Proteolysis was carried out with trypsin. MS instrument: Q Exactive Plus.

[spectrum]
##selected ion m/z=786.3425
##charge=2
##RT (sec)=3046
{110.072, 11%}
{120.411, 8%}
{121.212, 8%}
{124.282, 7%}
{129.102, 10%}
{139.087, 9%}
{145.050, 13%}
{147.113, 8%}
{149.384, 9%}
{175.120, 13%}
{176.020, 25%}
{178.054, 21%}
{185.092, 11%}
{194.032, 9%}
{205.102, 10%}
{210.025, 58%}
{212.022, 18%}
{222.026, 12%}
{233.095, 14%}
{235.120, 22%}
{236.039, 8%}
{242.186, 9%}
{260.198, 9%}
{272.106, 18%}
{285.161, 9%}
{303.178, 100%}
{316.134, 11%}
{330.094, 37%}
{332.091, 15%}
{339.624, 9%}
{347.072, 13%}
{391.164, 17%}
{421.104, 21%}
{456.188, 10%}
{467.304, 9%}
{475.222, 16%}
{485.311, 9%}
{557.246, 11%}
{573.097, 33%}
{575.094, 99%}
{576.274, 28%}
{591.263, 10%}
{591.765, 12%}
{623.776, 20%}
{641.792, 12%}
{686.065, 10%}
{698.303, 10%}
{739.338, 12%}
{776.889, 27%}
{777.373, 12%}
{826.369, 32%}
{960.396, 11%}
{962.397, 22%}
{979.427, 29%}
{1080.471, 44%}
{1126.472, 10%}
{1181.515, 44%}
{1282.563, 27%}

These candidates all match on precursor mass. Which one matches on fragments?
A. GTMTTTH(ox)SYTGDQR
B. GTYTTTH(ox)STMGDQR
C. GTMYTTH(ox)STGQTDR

Answer: A
Looking at matched b and y ions, we get 13 for A, 3 for B and 4 for C.

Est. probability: 90%
Fragment annotation:
- immonium H, 110.072
- y(1), 175.120
- b(3)-H2O, 272.106
- y(2), 303.178
- b(4), 391.164
- y(4), 475.222
- y(5), 576.274
- y(10)^2, 591.263
- y(10)^2 isotope, 591.765
- y(11)^2, 641.792
- y(12)-H2O^2, 698.303
- y(6), 739.338
- y(7), 826.369
- y(8)-NH3, 962.397
- y(8), 979.427
- y(9), 1080.471
- y(10), 1181.515
- y(11), 1282.563